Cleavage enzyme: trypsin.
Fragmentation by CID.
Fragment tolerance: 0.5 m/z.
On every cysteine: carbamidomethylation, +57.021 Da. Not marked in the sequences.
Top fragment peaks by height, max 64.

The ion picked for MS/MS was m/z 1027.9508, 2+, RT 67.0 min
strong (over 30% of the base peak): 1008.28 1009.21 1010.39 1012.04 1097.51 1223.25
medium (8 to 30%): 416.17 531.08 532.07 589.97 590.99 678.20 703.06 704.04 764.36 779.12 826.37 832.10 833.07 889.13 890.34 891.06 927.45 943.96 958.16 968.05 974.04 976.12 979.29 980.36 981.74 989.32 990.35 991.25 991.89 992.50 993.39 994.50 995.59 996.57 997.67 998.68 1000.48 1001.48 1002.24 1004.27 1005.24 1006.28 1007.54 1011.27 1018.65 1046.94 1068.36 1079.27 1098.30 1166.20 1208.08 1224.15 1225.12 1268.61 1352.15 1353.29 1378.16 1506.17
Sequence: (-17.03)-QYEGELEGSADNTFDLQR 99%
Modifications: cyclisation to pyroglutamate on the N-terminus | Theoretical neutral mass: 2053.8865 Da | Precursor error: +0.3 ppm | Share of listed intensity explained: 32% | Bond coverage: 11 of 17 | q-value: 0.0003 | Precursor neutral mass: 2053.887 Da | Order taken from the database: Q1-E3, G4-E5, D11-N12, L16-R18
Peaks accounted for:
m/z 416.17: y3+
m/z 531.08: y4+
m/z 532.07: y4+ M+1
m/z 589.97: b5+
m/z 678.20: y5+
m/z 703.06: b6+
m/z 704.04: b6+ M+1
m/z 779.12: y6+
m/z 826.37: y15++
m/z 832.10: b7+
m/z 833.07: b7+ M+1
m/z 889.13: b8+
m/z 958.16: b9-H2O+
m/z 976.12: b9+
m/z 1008.28: y8+
m/z 1018.65: p-H2O++
m/z 1079.27: y9+
m/z 1166.20: y10+
m/z 1223.25: y11+
m/z 1224.15: y11+ M+1